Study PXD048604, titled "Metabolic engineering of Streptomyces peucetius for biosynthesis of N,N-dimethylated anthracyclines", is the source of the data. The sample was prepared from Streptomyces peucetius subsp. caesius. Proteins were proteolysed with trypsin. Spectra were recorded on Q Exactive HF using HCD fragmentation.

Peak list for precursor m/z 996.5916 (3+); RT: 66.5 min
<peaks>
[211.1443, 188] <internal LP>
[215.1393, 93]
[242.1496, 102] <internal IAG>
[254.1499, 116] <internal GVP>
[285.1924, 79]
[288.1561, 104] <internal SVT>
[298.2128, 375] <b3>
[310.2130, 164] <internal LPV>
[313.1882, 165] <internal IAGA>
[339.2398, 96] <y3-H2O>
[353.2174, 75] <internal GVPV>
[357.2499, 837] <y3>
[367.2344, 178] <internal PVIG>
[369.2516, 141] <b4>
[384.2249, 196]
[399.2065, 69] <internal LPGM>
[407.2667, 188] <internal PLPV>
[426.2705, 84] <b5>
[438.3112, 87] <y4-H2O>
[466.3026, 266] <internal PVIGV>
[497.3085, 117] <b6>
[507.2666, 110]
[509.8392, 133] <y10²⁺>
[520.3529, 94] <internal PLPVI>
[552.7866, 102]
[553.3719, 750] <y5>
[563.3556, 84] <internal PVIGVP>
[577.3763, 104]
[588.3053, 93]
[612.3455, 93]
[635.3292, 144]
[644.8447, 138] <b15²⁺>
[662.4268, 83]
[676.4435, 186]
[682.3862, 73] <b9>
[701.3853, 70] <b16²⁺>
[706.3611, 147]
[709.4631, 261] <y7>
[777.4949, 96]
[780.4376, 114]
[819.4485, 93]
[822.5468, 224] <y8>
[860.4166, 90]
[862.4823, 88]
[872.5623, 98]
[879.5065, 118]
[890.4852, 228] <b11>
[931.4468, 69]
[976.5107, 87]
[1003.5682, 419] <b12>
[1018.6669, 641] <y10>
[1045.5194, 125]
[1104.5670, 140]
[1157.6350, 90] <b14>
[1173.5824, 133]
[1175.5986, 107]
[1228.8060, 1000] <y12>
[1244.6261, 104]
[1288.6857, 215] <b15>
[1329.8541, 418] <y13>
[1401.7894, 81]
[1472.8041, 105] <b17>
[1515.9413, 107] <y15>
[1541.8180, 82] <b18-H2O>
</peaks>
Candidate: AIIAGAGGAAHLPGMLASVTPLPVIGVPVPLK
Certainty: 99%
Alternatives: none close
Formula: C139H235N35O35S | Theoretical neutral mass: 2986.7406 Da | Error: +4.2 ppm | Bonds covered: 18 of 31 | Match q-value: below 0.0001 | Source protein: N5-carboxyaminoimidazole ribonucleotide mutase (purE, A0ABY6I6W6) | Species: Streptomyces peucetius | Measured neutral mass: 2986.753 Da